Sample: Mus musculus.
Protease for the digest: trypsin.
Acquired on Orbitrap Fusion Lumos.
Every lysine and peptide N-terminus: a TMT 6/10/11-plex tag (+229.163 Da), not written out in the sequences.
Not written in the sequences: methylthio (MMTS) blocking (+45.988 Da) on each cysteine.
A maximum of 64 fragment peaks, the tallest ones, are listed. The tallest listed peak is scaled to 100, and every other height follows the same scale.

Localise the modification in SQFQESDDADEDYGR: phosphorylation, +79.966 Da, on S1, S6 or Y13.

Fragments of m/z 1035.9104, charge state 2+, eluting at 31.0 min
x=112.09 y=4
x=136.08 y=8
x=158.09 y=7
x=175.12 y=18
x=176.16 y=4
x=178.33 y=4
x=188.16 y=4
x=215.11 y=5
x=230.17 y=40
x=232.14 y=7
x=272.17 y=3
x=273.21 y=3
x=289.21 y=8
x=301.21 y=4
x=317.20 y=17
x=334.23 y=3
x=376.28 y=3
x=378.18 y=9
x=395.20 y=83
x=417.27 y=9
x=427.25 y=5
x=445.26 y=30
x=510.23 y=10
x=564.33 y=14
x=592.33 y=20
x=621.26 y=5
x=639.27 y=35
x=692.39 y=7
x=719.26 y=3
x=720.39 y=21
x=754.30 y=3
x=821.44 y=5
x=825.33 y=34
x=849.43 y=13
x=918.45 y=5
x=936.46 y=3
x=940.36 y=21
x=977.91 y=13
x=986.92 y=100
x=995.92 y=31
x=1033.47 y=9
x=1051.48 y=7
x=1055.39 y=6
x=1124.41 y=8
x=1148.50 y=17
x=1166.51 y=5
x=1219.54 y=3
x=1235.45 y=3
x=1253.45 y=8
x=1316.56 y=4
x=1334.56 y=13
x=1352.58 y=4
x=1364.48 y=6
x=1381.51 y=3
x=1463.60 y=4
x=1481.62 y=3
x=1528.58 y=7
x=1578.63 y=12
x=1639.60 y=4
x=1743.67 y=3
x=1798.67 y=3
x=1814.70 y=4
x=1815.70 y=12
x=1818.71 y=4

site: S6 | peptide: SQFQES[Phospho]DDADEDYGR. The modification must be on S6, not on S1, to fit b2 at 445.26, b3 at 592.33 and b4 at 720.39. The assignment to S6 agrees with y3 at 395.20, y5 at 639.27 and y7 at 825.33, while the assignment to Y13 does not.

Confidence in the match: confident
Assignments: 112.09 (Imm-R-NH3), 136.08 (Imm-Y), 158.09 (y1-NH3), 175.12 (y1), 215.11 (y2-NH3), 230.17 (intact tag), 232.14 (y2), 289.21 (a1), 317.20 (b1), 378.18 (y3-NH3), 395.20 (y3), 417.27 (a2), 427.25 (b2-H2O), 445.26 (b2), 510.23 (y4), 564.33 (a3), 592.33 (b3), 621.26 (y5-H2O), 639.27 (y5), 692.39 (a4), 720.39 (b4), 754.30 (y6), 821.44 (a5), 825.33 (y7), 849.43 (b5), 918.45 (b6-H3PO4), 940.36 (y8), 986.92 (parent-H3PO4++), 1033.47 (b7-H3PO4), 1055.39 (y9), 1124.41 (y10-H3PO4), 1148.50 (b8-H3PO4), 1219.54 (b9-H3PO4), 1253.45 (y11-H3PO4), 1334.56 (b10-H3PO4), 1381.51 (y12-H3PO4), 1463.60 (b11-H3PO4), 1528.58 (y13-H3PO4), 1578.63 (b12-H3PO4)